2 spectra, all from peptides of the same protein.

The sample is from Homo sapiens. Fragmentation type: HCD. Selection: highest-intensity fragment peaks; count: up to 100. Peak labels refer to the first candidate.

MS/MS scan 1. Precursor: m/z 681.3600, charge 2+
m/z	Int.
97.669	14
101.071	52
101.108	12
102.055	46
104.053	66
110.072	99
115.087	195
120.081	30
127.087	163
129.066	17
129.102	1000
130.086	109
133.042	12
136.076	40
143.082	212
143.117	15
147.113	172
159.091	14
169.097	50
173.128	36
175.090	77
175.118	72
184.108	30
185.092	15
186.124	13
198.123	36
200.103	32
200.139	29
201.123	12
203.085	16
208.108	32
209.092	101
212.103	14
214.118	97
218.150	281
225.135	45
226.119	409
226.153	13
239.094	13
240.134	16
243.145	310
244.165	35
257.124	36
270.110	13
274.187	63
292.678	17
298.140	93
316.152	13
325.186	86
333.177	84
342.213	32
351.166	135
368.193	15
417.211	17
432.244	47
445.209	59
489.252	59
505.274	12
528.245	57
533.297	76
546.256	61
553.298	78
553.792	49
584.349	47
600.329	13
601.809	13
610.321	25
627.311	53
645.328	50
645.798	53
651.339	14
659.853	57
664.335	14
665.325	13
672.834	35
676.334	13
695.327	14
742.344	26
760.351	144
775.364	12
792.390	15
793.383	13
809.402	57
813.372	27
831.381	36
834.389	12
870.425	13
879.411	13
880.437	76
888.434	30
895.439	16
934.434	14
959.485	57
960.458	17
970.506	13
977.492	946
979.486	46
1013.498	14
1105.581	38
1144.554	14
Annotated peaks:
147.113	y1
218.150	y2
333.177	y3
432.244	y4
533.297	y5
809.402	y7
880.437	y8
977.492	y9
489.252	y9++
1105.581	y10
553.298	y10++
610.321	y11++
143.082	b1
257.124	b2
1144.554	b10
129.102	y1-H2O
130.086	y1-NH3
200.139	y2-H2O
201.123	y2-NH3
316.152	y3-NH3
959.485	y9-H2O
960.458	y9-NH3
601.809	y11-NH3++
368.193	b3-NH3
664.335	b6-H2O
665.325	b6-NH3
115.087	a1
672.834	precursor-NH3++
298.140	internal PAE
445.209	internal PAEF
546.256	internal PAEFT
645.328	internal PAEFTV
101.108	imm K
102.055	imm E
120.081	imm F
Sequence: (+43.01)-VNKPAEFTVDAK - 99%

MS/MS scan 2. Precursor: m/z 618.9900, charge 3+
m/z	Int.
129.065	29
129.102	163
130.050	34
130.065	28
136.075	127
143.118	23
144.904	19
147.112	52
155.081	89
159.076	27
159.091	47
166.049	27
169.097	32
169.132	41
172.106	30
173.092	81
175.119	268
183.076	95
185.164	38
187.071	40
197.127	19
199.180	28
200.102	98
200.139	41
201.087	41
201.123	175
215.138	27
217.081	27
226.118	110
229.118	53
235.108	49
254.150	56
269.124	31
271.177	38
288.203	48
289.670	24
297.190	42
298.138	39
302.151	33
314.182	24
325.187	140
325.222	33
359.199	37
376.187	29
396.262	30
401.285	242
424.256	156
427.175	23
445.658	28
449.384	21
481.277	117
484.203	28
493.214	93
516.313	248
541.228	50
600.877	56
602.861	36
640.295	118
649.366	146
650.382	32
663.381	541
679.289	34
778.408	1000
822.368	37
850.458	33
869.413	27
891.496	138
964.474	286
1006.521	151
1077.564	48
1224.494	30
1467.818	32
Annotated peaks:
175.119	y1
288.203	y2
401.285	y3
516.313	y4
663.381	y5
891.496	y7
1006.521	y8
169.097	b2
226.118	b3
325.187	b4
424.256	b5
481.277	b6
649.366	b8
778.408	b9
964.474	b11
1077.564	b12
271.177	y2-NH3
297.190	a4
396.262	a5
155.081	internal PG
159.076	internal AD-CO
173.092	internal AE-CO
183.076	internal AE-H2O
187.071	internal AD
201.087	internal AE
201.123	internal DI-CO
229.118	internal DI
254.150	internal PGV
298.138	internal PAE
376.187	internal IDF
484.203	internal PAEAD
Sequence: APGVVGPAEADIDFDIIR - 99%

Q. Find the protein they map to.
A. Filamin-A (FLNA, P21333).